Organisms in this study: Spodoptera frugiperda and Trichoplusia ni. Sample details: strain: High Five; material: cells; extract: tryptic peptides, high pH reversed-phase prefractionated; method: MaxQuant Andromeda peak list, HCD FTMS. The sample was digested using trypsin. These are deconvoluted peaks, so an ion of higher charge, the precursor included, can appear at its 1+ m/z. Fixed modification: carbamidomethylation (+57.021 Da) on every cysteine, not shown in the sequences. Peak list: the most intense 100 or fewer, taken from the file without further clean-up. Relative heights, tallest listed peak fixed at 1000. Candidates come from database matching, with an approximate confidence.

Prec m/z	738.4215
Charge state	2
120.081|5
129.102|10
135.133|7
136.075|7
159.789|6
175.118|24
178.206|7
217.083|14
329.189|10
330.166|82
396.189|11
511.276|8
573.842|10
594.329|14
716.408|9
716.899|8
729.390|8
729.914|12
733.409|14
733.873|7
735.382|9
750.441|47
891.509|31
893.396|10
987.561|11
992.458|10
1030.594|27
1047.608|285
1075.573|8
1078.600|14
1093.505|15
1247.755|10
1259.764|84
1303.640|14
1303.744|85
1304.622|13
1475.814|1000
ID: TDLVPTVPAPRPGR
Match confidence: fairly high, 90%
Other possibilities: none close
Mass error: +1.9 ppm | Bonds covered: 6 of 13 | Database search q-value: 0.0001 | Protein match: Uncharacterized abhydrolase domain-containing protein DDB_G0269086-like (LOC113499605, A0A7E5W617) | Protein positions: 202-215 | Precursor neutral mass: 1474.828 Da
Explained peaks: 1047.608 = y10, 1259.764 = y12, 330.166 = b3, 750.441 = y7, 1030.594 = y10-17, 175.118 = y1, 217.083 = b2, 733.409 = y7-17, 729.914 = precursor-17(2+), 329.189 = y3, 573.842 = y11(2+)